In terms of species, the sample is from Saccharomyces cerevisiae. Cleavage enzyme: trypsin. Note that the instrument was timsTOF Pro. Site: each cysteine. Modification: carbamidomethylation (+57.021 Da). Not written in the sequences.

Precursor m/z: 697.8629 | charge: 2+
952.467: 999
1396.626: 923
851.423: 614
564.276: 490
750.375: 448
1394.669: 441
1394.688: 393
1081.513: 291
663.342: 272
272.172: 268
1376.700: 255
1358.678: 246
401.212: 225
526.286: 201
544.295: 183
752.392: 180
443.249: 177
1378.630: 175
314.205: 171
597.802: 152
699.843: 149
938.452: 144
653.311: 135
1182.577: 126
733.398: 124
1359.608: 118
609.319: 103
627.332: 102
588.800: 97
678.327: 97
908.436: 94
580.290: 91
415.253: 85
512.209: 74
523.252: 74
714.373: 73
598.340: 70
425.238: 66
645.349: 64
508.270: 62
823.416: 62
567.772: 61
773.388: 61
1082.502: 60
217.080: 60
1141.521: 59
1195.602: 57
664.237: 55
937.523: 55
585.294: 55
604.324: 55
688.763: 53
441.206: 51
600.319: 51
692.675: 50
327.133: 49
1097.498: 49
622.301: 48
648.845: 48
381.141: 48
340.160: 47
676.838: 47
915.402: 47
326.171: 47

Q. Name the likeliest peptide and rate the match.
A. SLLETTSVYEPR
Est. probability: 99%

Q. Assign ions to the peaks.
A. y2 at 272.17, y3 at 401.21, y4 at 564.28, y5 at 663.34, y6 at 750.38, y7 at 851.42, y8 at 952.47, y9 at 1081.51, y10 2+ at 597.80, b3 at 314.21, b4 at 443.25, b5 at 544.30, b6 at 645.35, y10-H2O 2+ at 588.80, b4-H2O at 425.24, b5-H2O at 526.29, b6-H2O at 627.33, a4 at 415.25

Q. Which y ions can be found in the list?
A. y2, y3, y4, y5, y6, y7, y8, y9 and y10.